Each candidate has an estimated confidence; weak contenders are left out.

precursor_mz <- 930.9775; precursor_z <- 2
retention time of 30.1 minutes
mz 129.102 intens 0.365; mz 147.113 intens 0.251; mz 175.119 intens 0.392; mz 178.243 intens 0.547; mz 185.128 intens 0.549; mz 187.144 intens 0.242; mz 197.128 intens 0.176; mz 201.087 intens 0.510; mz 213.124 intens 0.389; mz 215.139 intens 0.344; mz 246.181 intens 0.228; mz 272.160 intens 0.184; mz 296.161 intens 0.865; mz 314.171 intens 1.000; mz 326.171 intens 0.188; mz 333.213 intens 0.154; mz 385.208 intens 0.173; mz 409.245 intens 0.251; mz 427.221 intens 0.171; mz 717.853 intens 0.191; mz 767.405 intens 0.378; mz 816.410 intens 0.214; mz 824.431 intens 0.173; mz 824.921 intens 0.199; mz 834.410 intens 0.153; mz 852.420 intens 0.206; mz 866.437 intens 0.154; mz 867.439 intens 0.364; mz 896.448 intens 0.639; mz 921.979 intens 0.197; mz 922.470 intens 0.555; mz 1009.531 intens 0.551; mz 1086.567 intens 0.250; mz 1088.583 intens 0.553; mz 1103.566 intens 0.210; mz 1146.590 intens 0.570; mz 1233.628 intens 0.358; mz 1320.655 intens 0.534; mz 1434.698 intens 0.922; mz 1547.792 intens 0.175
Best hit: (ac)-GITINSSHIEYETAKR - moderate
Precursor neutral mass: 1859.940 Da
Peak annotations: y1 175.119, y6 767.405, y7 896.448, y8 1009.531, y9 1146.590, y10 1233.628, y11 1320.655, y12 1434.698, y12 2+ 717.853, y13 1547.792, y14 2+ 824.921, b2 213.124, b3 314.171, b8 852.420, y14-NH3 2+ 816.410, b3-H2O 296.161, b4-H2O 409.245, b8-H2O 834.410, a2 185.128, a8 824.431, p-H2O 2+ 921.979, p-NH3 2+ 922.470, int IT-CO 187.144, int IT-H2O 197.128, int IT 215.139

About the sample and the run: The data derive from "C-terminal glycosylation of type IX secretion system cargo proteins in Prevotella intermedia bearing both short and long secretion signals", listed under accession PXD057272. This one is from Prevotella intermedia ATCC 25611 = DSM 20706. Sample details: strain: ATCC 25611; medium: brain-heart infusion and tryptic soy broth with hemin, vitamin K and cysteine; time: 24 h growth. The proteins underwent trypsin digestion. The instrument in this experiment was Orbitrap Fusion Lumos.